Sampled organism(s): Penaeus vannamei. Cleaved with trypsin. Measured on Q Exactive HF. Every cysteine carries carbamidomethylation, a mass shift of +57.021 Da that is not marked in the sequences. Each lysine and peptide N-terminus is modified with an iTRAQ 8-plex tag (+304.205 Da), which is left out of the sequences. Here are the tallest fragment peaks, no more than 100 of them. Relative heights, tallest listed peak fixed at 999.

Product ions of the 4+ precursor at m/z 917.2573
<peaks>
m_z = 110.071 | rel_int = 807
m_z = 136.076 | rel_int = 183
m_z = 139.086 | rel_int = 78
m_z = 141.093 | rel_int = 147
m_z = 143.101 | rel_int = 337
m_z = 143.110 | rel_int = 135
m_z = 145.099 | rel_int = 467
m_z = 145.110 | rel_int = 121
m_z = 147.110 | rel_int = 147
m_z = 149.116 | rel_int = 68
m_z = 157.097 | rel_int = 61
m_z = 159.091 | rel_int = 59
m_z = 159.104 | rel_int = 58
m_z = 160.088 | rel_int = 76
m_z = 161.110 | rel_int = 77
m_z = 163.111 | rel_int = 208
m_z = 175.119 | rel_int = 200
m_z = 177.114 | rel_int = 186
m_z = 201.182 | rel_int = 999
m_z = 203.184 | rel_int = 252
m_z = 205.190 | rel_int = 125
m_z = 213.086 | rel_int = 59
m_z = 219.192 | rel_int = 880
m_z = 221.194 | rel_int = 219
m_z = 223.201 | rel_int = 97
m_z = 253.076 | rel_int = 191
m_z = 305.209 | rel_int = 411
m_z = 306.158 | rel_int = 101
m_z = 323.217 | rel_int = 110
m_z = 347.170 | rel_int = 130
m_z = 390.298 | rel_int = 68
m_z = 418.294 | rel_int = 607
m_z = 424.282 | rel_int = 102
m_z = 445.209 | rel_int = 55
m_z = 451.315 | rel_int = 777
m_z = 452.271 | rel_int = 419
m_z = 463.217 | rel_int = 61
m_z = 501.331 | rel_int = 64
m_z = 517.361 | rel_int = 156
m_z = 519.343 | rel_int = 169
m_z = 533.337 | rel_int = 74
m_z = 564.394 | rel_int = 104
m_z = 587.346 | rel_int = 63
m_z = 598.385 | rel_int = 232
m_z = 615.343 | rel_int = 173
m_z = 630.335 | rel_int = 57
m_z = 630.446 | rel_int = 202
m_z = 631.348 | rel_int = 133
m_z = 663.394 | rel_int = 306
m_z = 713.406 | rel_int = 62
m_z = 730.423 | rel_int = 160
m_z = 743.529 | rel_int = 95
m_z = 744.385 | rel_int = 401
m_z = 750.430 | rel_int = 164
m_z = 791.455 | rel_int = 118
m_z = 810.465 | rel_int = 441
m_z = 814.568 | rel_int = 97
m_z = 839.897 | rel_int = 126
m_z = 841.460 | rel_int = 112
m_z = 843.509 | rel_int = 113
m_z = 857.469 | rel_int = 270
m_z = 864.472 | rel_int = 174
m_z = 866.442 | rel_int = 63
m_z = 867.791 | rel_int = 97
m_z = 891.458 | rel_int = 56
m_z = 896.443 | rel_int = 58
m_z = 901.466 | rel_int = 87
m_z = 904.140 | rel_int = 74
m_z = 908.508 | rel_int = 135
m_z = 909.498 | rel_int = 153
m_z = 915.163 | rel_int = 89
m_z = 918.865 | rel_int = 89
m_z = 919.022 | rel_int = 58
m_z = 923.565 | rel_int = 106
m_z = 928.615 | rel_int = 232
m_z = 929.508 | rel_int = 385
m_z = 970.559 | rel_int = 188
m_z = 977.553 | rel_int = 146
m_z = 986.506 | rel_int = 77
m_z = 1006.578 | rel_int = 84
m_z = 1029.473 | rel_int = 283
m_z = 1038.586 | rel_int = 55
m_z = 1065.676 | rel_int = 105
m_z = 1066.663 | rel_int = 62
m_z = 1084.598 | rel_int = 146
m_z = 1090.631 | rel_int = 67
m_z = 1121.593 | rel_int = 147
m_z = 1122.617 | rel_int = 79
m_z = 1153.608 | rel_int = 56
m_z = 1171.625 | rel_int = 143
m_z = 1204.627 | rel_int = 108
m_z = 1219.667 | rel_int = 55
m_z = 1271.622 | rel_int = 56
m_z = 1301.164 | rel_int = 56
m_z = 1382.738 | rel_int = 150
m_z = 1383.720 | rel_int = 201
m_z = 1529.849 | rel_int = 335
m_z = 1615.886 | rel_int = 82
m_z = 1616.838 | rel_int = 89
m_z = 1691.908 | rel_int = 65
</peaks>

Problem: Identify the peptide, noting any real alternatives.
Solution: IVILANHPPALNHPNVEEIDHDLPDFK
Confidence: 0.99
Alternatives: none

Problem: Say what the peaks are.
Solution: {"immonium H": 110.07, "y1": 451.32, "b1": 418.29, "y4": 810.47, "b6": 928.62, "y2": 598.39, "b3": 630.45, "b2": 517.36, "y5": 923.57, "b7": 1065.68, "b5": 814.57, "y20³⁺": 867.79, "b4": 743.53, "b22³⁺": 915.16, "y14²⁺": 986.51, "b7²⁺": 533.34, "a1": 390.30, "y3": 713.41, "int(PPALNH)": 630.34, "y20²⁺": 1301.16, "y6": 1038.59}

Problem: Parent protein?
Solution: UDP-glucuronosyltransferase (C7M84_001312, A0A423TU37), residues 56 to 82.

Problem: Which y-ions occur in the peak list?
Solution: y1, y2, y3, y4, y5, y6, y14 and y20.

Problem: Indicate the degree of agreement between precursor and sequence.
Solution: By calculation the m/z is 917.2529, which means an error of +4.7 ppm.

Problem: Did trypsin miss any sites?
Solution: None present.